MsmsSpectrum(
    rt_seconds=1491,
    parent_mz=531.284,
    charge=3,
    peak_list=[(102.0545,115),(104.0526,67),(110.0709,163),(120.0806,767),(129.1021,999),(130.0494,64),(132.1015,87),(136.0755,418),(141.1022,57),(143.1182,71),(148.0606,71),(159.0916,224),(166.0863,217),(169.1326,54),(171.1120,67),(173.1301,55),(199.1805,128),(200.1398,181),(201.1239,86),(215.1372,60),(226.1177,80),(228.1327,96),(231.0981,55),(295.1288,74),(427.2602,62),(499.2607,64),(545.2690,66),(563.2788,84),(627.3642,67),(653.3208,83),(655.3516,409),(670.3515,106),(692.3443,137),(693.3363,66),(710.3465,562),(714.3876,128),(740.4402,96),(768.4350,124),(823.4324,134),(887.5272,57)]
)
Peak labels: 102.0545: imm. E, 120.0806: imm. F, 166.0863: y1+, 200.1398: b2+, 295.1288: y2+, 653.3208: y5+, 670.3515: b7+, 710.3465: y6+, 823.4324: y7+
Ranked matches:
1. AKNLAGDVIGTRTEF 0.99
Mods: none
Theoretical neutral mass: 1590.8366 Da
Intensity explained: 34%
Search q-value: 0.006
Precursor neutral mass: 1590.830 Da
Residues the ladder does not order: A1-K2, N3-D7, T11-T13

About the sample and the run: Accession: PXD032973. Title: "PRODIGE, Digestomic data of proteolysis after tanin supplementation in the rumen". Source species: Medicago x varia. Peptides from in vitro digestion extracted as in published meat-digestion protocol; identification by high-resolution LC-MS/MS (LTQ Orbitrap Velos, Q Exactive HF), label-free quantitation of peptidomic and proteomic data. Protease: none.